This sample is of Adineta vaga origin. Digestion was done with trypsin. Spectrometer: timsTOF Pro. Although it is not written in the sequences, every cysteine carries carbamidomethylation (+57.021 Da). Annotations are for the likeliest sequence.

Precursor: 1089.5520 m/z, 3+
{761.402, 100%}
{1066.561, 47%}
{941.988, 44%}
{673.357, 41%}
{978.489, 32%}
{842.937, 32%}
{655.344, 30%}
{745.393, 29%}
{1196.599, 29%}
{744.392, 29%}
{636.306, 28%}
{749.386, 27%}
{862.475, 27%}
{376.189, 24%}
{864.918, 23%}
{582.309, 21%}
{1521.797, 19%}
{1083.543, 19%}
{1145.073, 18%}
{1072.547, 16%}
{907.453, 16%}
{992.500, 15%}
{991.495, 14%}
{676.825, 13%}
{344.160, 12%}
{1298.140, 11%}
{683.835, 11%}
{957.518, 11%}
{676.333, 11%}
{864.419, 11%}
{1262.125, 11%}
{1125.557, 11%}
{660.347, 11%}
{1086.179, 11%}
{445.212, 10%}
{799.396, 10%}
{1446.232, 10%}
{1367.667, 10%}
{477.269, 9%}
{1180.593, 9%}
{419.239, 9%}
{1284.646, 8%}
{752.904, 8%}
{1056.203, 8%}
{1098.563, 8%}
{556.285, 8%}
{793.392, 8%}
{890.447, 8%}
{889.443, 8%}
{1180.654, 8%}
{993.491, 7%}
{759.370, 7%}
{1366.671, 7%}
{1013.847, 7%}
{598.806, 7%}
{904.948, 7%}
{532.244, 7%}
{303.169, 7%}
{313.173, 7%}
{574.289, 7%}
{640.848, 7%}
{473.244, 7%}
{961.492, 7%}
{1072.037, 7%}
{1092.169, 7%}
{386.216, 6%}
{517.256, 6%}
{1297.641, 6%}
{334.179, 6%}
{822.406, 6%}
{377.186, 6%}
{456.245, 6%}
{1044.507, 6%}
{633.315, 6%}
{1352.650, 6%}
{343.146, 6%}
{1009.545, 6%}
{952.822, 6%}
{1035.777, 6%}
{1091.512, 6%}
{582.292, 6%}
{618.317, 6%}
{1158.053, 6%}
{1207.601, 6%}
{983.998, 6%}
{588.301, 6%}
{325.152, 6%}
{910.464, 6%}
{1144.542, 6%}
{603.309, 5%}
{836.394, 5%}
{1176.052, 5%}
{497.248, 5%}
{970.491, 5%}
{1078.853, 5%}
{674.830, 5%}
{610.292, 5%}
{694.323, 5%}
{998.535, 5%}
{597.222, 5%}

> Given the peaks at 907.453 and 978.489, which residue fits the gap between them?
The separation is 71.036, consistent with alanine (A) at residue mass 71.037.

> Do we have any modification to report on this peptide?
The answer is no.

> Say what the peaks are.
636.31 → y5
749.39 → y6 +I
862.48 → y7 +L
1009.55 → y8 +F
1066.56 → y9 +G
640.85 → y11²⁺ +TI
1521.80 → y14 +PSG
761.40 → y14²⁺
842.94 → y15²⁺ +Y
941.99 → y17²⁺ +PT
992.50 → y18²⁺ +T
1145.07 → y21²⁺ +FAS
1180.59 → y22²⁺ +A
1262.13 → y23²⁺ +Y
1297.64 → y24²⁺ +A
1446.23 → y27²⁺ +PTV
376.19 → b3 +DIF
473.24 → b4 +P
574.29 → b5 +T
673.36 → b6 +V
744.39 → b7 +A
907.45 → b8 +Y
978.49 → b9 +A
1125.56 → b10 +F
1196.60 → b11 +A
660.35 → y12-H2O²⁺
752.90 → y14-NH3²⁺
984.00 → y18-NH3²⁺
556.29 → b5-H2O
655.34 → b6-H2O
889.44 → b8-H2O
1366.67 → b13-H2O
1083.54 → precursor-H2O³⁺
334.18 → internal VAY
456.25 → internal PSGTI
890.45 → b8-H2O+i
1298.14 → y24²⁺+i
1367.67 → b13-H2O+i

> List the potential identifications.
{"DIFPTVAYAFASTPTYPSGTIGFLICSLEK": "99%"}